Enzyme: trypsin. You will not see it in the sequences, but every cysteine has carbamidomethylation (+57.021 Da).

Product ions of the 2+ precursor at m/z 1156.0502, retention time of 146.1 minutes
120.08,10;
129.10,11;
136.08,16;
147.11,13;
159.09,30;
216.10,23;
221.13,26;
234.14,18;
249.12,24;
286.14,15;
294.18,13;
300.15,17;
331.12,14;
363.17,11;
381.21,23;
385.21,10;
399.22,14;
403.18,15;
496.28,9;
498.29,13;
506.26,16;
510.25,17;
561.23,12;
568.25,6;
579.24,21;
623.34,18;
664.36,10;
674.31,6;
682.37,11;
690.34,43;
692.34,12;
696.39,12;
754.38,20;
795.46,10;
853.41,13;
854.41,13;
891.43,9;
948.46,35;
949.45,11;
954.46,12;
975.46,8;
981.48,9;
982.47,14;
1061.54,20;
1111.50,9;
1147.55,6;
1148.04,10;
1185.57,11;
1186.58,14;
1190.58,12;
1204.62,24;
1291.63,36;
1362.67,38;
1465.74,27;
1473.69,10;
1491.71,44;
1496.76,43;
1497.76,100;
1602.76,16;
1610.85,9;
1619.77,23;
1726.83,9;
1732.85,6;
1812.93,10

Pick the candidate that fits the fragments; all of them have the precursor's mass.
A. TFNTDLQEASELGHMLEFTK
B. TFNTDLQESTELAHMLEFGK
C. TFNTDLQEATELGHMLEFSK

The answer is TFNTDLQEATELGHMLEFSK, option C.

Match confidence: very strong
Ions assigned: {"Imm-F": 120.08, "y1-H2O": 129.10, "y1": 147.11, "internal NT": 216.10, "a2": 221.13, "y2": 234.14, "b2": 249.12, "internal NTD": 331.12, "b3": 363.17, "y3": 381.21, "y4": 510.25, "b5-H2O": 561.23, "b5": 579.24, "y5": 623.34, "b6-H2O": 674.31, "y6": 754.38, "y7": 891.43, "y8": 948.46, "y9": 1061.54, "y10": 1190.58, "y11": 1291.63, "y12": 1362.67, "y13-H2O": 1473.69, "y13": 1491.71, "y14-NH3": 1602.76, "y14": 1619.77, "y15": 1732.85}
Likely co-fragmented peptide: LGEVVTTIPTIGFNVETVEYK, 2+, precursor 1155.12. Ions: b3 300.15, b4 399.22, b5 498.29, y10 1185.57, y13 1496.76